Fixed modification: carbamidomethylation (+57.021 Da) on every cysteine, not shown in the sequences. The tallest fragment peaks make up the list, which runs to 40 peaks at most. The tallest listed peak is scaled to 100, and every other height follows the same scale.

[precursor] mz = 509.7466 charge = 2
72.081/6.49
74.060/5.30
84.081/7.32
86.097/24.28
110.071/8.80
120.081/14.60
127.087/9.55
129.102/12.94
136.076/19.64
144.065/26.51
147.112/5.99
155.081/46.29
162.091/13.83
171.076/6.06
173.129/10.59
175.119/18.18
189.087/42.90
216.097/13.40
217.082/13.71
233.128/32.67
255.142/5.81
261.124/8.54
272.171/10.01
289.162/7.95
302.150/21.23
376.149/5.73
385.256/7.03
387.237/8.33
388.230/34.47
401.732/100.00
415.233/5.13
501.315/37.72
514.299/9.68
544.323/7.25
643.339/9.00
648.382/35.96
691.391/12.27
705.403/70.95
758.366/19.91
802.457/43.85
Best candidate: [Delta:H(2)C(2)]-YADEEIPR - 0.70
Neutral mass: 1017.479 Da
Fragment matches:
ion	m/z
y(1)	175.119
y(2)	272.171
y(3)	385.256
y(4)	514.299
y(5)	643.339
y(6)	758.366
b(2)	261.124
b(3)	376.149
y(2)-NH3	255.142
a(1)	162.091
a(2)	233.128
imm(L/I)	86.097
imm(Y)	136.076

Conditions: Sample from Mus musculus. Protease used: trypsin. The peptide ions were fragmented by HCD.